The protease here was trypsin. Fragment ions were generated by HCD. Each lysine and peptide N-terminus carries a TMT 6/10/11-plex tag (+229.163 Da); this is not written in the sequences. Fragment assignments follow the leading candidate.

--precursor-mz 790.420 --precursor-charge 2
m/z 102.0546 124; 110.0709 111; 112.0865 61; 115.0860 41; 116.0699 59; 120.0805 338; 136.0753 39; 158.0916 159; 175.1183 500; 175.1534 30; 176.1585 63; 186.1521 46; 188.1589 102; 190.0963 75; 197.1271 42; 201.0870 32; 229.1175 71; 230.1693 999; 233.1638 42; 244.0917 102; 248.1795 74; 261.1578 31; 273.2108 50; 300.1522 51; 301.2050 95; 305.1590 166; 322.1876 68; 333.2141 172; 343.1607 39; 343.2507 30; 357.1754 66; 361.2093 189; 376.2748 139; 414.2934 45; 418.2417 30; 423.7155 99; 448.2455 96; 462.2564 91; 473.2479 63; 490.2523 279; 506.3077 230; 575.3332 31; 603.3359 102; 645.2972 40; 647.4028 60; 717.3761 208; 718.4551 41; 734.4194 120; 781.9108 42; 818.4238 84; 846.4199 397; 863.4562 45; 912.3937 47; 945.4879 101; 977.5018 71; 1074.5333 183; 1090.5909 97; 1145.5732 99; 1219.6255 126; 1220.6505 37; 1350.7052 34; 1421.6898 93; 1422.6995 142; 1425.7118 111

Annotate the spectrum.
175.12 (y1); 322.19 (y2); 506.31 (y4); 734.42 (y6); 863.46 (y7); 977.50 (y8); 1090.59 (y9); 1219.63 (y10); 361.21 (b1); 490.25 (b2); 603.34 (b3); 717.38 (b4); 846.42 (b5); 945.49 (b6); 1074.53 (b7); 1145.57 (b8); 158.09 (y1-17); 305.16 (y2-17); 418.24 (y3-17); 423.72 (y7-17^2+); 333.21 (a1); 462.26 (a2); 818.42 (a5); 781.91 (precursor-17^2+); 201.09 (internal EA); 229.12 (internal EV); 233.16 (internal LF-28); 244.09 (internal NE); 261.16 (internal LF); 300.15 (internal VEA); 343.16 (internal NEV); 357.18 (internal ELN); 102.05 (imm. E); 112.09 (imm. R-17); 120.08 (imm. F); 230.17 (tag ion)

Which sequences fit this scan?
MELNEVEALFR
Match confidence: 0.90